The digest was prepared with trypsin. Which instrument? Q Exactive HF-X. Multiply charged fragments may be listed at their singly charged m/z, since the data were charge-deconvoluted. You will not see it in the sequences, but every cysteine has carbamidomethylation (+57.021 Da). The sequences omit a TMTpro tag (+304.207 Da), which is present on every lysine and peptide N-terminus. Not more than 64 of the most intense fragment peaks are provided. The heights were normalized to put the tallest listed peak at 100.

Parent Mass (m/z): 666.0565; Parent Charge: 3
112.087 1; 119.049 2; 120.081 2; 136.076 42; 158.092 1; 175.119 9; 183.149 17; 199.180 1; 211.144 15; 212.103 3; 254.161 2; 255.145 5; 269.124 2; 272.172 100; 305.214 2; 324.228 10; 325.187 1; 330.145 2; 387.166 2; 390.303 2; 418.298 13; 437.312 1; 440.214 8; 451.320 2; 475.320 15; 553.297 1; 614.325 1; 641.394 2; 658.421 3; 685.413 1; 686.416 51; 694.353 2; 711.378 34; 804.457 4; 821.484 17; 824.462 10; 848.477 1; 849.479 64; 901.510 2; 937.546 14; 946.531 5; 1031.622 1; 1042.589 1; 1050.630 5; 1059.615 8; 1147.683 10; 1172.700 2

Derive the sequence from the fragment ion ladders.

The neutral mass is 1995.148 Da for the 3+ precursor at m/z 666.0565.

y series, C-terminal end first, starting from the mass of water plus a proton (19.018):
y1 175.119: +156.101 = R
y2 272.172: +97.053 = P
y? 614.325: +342.153 = residues not identified by this step
y? 711.378: +97.053 = P
y? 824.462: +113.084 = L/I
y? 937.546: +113.084 = L/I
y? 1050.630: +113.084 = L/I
y? 1147.683: +97.053 = P
Gap between the last y ion and the whole peptide (MH+): 848.47 = residues not identified by this step

In the b series, reading runs from the N-terminus and begins at a proton (1.007):
b1 418.298: +417.291 = L/I with the terminal +304.21
b2 475.320: +57.022 = G
b4 686.416: +211.096 = a gap consistent with N + P
b5 849.479: +163.063 = Y
b6 946.531: +97.052 = P
b7 1059.615: +113.084 = L/I
b8 1172.700: +113.085 = L/I

The steps fix LG<gap 211.096>YPLLLP<gap 342.153>PR, where a mass stands for residues that they leave open. Leu and Ile weigh the same, so both are written L.

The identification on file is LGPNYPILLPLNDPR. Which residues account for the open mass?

PN weighs 211.096, for the gap of 211.096.
LND weighs 342.154, for the gap of 342.153.
Whole peptide: calculated 1995.148 Da, measured 1995.148.

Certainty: 99%
Peak identities: 112.087: imm R-NH3, 136.076: imm Y, 158.092: y1-NH3, 175.119: y1, 183.149: internal PI-CO, 211.144: internal PI, 212.103: internal PN, 254.161: y2-H2O, 255.145: y2-NH3, 269.124: internal GPN, 272.172: y2, 305.214: cleaved tag, 324.228: internal PIL, 325.187: internal PLN, 390.303: a1, 418.298: b1, 437.312: internal PILL, 440.214: internal PLND, 475.320: b2, 614.325: y5, 658.421: a4, 686.416: b4, 694.353: y6-NH3, 711.378: y6, 821.484: a5, 824.462: y7, 849.479: b5, 937.546: y8, 946.531: b6, 1031.622: a7, 1042.589: b7-NH3, 1050.630: y9, 1059.615: b7, 1147.683: y10, 1172.700: b8